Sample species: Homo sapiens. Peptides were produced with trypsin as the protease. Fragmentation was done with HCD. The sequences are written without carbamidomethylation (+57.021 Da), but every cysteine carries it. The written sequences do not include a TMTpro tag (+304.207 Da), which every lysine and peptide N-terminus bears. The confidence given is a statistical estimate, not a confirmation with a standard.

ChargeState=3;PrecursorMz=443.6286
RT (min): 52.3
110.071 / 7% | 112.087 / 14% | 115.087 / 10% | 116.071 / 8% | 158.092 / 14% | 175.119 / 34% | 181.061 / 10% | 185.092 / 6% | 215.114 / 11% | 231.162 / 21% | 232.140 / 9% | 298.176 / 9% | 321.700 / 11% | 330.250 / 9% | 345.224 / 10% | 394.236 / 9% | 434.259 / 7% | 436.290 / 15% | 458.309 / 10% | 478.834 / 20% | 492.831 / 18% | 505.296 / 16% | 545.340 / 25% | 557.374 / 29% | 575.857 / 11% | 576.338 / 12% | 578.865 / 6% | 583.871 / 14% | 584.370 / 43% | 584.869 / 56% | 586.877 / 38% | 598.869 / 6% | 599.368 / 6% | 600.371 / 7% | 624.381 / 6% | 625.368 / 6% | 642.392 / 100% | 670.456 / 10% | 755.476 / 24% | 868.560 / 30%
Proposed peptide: RLLPSLIGR
Estimated probability: 0.99
Modifications: only the fixed ones
Chemical formula: C54[13C]7H110N16[15N]2O14
Theoretical neutral mass: 1327.8624 Da
Cleavages seen: 8 of 8
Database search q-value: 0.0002
Protein: Ribosomal L1 domain-containing protein 1 (RSL1D1, O76021)
Organism: Homo sapiens
Stretches of unproven order: none
Fragment ions:
- 112.087: R-17 immonium
- 158.092: y1-17
- 175.119: y1
- 185.092: int(PS)
- 215.114: y2-17
- 231.162: b1^2
- 232.140: y2
- 298.176: int(LPS)
- 321.700: y6^2
- 345.224: y3
- 436.290: b5^2
- 458.309: y4
- 492.831: b6^2
- 545.340: y5
- 557.374: b2-17
- 624.381: y6-18
- 625.368: y6-17
- 642.392: y6
- 670.456: b3-17
- 755.476: y7
- 868.560: y8